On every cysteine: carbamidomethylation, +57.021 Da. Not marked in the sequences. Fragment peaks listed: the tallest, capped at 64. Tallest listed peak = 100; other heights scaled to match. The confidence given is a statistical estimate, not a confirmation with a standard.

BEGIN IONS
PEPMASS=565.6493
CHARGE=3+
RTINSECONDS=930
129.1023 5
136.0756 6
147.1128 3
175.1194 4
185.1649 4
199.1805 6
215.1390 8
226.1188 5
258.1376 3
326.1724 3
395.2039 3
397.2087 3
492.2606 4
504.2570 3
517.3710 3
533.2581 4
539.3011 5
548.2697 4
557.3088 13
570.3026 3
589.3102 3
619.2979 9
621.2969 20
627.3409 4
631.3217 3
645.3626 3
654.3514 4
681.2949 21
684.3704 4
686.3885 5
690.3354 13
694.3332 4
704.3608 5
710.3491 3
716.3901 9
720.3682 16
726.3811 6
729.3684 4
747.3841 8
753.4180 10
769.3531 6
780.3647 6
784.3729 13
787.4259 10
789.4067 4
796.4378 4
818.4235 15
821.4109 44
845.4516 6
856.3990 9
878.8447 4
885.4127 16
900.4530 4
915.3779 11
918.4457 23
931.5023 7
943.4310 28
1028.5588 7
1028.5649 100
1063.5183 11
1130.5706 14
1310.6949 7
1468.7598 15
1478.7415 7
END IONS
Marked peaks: y1 +K = 147.11, y5 = 619.30, y6 +K = 747.38, y7 +A = 818.42, y8 +I = 931.50, y9 +P = 1028.56, y11^2 +PQ = 627.34, y12 +G = 1310.69, y13^2 +G = 684.37, y14 +T = 1468.76, y1-H2O = 129.10, y6-H2O = 729.37, y10-NH3^2 = 570.30, y14-NH3^2 = 726.38, a2 = 199.18
Call: ILTGGPQPIAKEDVEK
Certainty: confident, 99%
Mods: none; Elemental formula: C75H127N19O25; Calculated monoisotopic mass: 1693.9251 Da; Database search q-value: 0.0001; Protein match: phosphoenolpyruvate carboxykinase (ATP) (CHLRE_02g141400v5, A8J0N7); Position in protein: 586-601; Taxon: Chlamydomonas reinhardtii; Neutral mass: 1693.926 Da

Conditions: Sampled organism(s): Chlamydomonas reinhardtii. The sample: material: cells, membrane-enriched pellet; treatment: UV-B; time: 16 h; medium: High Salt Medium. The peptides result from digestion with trypsin. Acquisition was done on Q Exactive HF.